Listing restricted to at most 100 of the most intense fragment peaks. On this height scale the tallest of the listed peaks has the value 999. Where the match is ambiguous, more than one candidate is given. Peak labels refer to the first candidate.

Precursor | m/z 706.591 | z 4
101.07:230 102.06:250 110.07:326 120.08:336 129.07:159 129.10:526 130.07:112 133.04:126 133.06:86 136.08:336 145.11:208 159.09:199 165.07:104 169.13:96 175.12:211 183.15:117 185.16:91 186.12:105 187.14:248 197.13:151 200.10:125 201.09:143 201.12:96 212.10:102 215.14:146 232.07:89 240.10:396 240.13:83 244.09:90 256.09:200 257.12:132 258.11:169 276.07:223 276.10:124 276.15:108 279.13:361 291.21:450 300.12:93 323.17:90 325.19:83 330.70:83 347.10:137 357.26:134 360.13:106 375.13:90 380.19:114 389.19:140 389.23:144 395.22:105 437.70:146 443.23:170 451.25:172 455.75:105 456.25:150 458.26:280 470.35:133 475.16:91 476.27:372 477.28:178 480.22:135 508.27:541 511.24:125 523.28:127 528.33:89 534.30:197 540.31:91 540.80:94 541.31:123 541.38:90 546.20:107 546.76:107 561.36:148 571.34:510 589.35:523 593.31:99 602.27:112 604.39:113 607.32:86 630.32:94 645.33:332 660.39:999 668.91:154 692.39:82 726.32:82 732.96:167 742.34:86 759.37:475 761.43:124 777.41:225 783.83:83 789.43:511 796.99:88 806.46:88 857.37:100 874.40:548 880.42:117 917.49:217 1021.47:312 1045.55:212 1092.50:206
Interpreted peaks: y1 at 291.21; y2 at 451.25; y3 at 508.27; y4 at 645.33; y4(2+) at 323.17; y5 at 759.37; y5(2+) at 380.19; y6 at 874.40; y6(2+) at 437.70; y7 at 1021.47; y7(2+) at 511.24; y8 at 1092.50; y8(2+) at 546.76; y11(2+) at 726.32; y12(2+) at 783.83; b1 at 276.15; b2 at 389.23; b3 at 476.27; b4 at 589.35; b5 at 660.39; b6 at 789.43; b7 at 917.49; b8 at 1045.55; y5-NH3 at 742.34; y6-NH3 at 857.37; y9-NH3(2+) at 602.27; b3-H2O at 458.26; b4-H2O at 571.34; a4 at 561.36; a6 at 761.43; internal AQ at 200.10; internal AE at 201.09; internal LS at 201.12; internal C(+57.02)A at 232.07; internal EQ-H2O at 240.10; internal QQ at 257.12; internal EQ at 258.11; internal DC(+57.02) at 276.07; internal DC(+57.02)A at 347.10; internal C(+57.02)AQ at 360.13; internal VDC(+57.02) at 375.13; internal DC(+57.02)AQ at 475.16; imm Q at 101.07; imm E at 102.06; imm H at 110.07; imm F at 120.08; imm C(cam) at 133.04; tag ion at 145.11
Candidate: (+144.10)-MLSLAEQQLVDC(+57.02)AQAFN(+0.98)NHGC(+57.02)K(+144.10)
Estimated confidence: very high
Molecular formula: C113[13C]6H191N33[15N]2O38S3 | Calculated monoisotopic mass: 2822.3393 Da | Intensity explained: 61% | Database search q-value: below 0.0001 | Precursor neutral mass: 2822.335 Da | Order taken from the database: L9-V10, C12-Q14

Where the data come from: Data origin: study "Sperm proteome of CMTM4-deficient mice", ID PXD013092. Sample species: Mus musculus. Sample conditions: material: sperm; itraq mix: Cmtm4 knockout and wild type. Proteins were subjected to digestion with trypsin. Instrument | Q Exactive.